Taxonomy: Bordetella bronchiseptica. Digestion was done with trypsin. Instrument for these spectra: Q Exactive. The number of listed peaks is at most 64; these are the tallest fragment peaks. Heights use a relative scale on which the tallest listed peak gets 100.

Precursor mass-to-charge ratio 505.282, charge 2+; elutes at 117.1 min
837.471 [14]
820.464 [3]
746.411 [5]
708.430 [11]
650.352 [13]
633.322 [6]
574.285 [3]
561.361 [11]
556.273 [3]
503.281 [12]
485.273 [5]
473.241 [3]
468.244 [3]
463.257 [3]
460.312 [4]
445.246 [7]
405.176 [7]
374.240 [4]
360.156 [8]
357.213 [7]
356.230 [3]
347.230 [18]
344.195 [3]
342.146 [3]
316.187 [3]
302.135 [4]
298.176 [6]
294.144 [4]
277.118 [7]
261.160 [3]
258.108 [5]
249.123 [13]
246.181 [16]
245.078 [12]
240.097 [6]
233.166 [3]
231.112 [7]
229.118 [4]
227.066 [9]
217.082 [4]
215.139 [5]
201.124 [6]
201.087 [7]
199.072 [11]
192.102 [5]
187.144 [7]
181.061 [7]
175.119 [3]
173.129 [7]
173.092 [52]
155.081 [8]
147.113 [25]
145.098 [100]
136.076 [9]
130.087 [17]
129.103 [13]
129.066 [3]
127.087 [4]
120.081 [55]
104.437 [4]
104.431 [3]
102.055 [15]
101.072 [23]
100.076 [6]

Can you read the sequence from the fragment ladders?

The neutral mass of the precursor (m/z 505.282, 2+) is 1008.549 Da.

y ladder (C-terminus first), start = water + proton (19.018):
y1 147.113: +128.095 = K
y2 246.181: +99.068 = V
y3 347.230: +101.049 = T
y4 460.312: +113.082 = L/I
y5 561.361: +101.049 = T
y6 708.430: +147.069 = F
y7 837.471: +129.041 = E
The last y ion falls 172.09 short of MH+, which corresponds to a gap that may be A + T (this step gives no order)

In the b series, reading runs from the N-terminus and begins at a proton (1.007):
b2 173.092: +172.085 = a gap that may be A + T (this step gives no order)
b3 302.135: +129.043 = E

Putting the steps together: <172.085>EFTLTVK. This is not a full sequence. L = Leu or Ile.

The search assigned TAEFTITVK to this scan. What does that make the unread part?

TA accounts for the 172.085 gap (calc. 172.085).
The peptide's calculated mass is 1008.549 Da.

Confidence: secure
Fragment annotation: {"y(1)": 147.113, "y(2)": 246.181, "y(3)": 347.230, "y(4)": 460.312, "y(5)": 561.361, "y(6)": 708.430, "y(7)": 837.471, "b(2)": 173.092, "b(3)": 302.135, "y(1)-H2O": 129.103, "y(1)-NH3": 130.087, "b(2)-H2O": 155.081, "a(2)": 145.098, "int TV-CO": 173.129, "int TI-CO": 187.144, "int AE": 201.087, "int TV": 201.124, "int TI": 215.139, "int FT-H2O": 231.112, "int FT": 249.123, "int EF": 277.118, "int TIT-H2O": 298.176, "int TIT": 316.187, "int FTIT": 463.257, "E immonium": 102.055, "F immonium": 120.081}